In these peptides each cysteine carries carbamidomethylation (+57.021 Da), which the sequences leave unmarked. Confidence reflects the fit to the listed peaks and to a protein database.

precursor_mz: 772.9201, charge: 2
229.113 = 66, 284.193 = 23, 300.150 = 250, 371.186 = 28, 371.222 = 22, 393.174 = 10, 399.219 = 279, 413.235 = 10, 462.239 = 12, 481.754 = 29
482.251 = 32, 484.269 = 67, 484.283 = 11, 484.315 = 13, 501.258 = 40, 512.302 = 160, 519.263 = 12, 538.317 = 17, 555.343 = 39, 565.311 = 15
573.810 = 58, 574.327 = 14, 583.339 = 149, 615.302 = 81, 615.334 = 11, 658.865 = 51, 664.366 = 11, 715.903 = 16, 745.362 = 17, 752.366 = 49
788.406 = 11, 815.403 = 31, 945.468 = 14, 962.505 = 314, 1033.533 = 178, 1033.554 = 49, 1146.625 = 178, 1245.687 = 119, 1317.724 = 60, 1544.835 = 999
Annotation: 501.258 [y(5)]; 615.302 [y(6) +N]; 752.366 [y(7) +H]; 962.505 [y(9) +PL]; 481.754 [y(9)(2+)]; 1033.533 [y(10) +A]; 1146.625 [y(11) +L]; 573.810 [y(11)(2+)]; 1245.687 [y(12) +V]; 658.865 [y(13)(2+) +A]; 229.113 [b(2) +DL]; 300.150 [b(3) +A]; 399.219 [b(4) +V]; 512.302 [b(5) +L]; 583.339 [b(6) +A]; 945.468 [y(9)-NH3]; 565.311 [y(11)-NH3(2+)]; 555.343 [a(6)]; 1544.835 [precursor]; 284.193 [LAV internal]; 462.239 [PLHN internal]; 519.263 [PLHNG internal]; 482.251 [y(9)(2+) isotope]
Interpretation: DLAVLAPLHNGPEAK [99%]
PTMs: none | Calculated monoisotopic mass: 1543.8358 Da | Precursor error: -6.6 ppm | Backbone bonds with an ion: 8 of 14 | Precursor neutral mass: 1543.826 Da | Residues whose order the peaks leave open: D1-L2, P7-L8, G11-K15

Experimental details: Digestion protease: trypsin.